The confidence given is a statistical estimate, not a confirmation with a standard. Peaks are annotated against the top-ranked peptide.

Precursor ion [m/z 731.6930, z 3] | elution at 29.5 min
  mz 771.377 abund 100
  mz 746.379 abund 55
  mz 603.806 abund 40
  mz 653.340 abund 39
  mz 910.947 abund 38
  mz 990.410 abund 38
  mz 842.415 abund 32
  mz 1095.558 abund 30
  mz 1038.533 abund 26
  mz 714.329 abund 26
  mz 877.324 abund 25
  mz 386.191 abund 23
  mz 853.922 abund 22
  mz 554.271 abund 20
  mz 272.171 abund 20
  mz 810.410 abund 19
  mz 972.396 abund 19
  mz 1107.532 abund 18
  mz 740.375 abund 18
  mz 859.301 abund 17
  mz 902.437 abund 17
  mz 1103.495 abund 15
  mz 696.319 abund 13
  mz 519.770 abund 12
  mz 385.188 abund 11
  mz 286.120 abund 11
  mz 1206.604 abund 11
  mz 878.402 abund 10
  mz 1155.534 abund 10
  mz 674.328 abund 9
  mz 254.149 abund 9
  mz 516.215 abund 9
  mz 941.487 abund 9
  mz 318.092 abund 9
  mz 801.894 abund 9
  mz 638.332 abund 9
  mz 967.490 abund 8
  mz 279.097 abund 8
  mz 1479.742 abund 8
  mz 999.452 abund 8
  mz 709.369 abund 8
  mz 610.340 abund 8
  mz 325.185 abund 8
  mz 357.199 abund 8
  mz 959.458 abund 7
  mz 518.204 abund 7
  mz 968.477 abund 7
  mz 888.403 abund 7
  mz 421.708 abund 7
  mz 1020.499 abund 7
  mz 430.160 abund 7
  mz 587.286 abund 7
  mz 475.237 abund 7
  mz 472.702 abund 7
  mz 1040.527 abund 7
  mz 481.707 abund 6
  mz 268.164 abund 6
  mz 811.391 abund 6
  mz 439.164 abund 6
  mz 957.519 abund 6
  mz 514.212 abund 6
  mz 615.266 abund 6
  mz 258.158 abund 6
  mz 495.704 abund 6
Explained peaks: 272.171 y(2)+; 587.286 y(4)+; 674.328 y(5)+; 771.377 y(6)+; 386.191 y(6)++; 842.415 y(7)+; 421.708 y(7)++; 941.487 y(8)+; 1038.533 y(9)+; 519.770 y(9)++; 1095.558 y(10)+; 1479.742 y(14)+; 740.375 y(14)++; 518.204 b(5)+; 615.266 b(6)+; 714.329 b(7)+; 811.391 b(8)+; 999.452 b(10)+; 1155.534 b(12)+; 696.319 b(7)-H2O+; 254.149 int VGP; 268.164 int PVA; 286.120 int PMG; 318.092 int SDD; 325.185 int GPVA; 385.188 int VPMG; 638.332 int PVAPSW
Candidate: SISDDPVPMGVGPVAPSWEPR, probability 99%
Formula: C97H149N25O31S; Theoretical neutral mass: 2192.0572 Da; Share of listed intensity explained: 44%; Backbone bonds with an ion: 13 of 20; Precursor neutral mass: 2192.057 Da; Order not fixed by the main ion series: S1-D5, M9-G10, W18-E19, P20-R21

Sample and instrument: Organism(s): Myxococcus xanthus. Digestion was done with trypsin. Fragmentation by HCD; spectra measured on Orbitrap Exploris 480.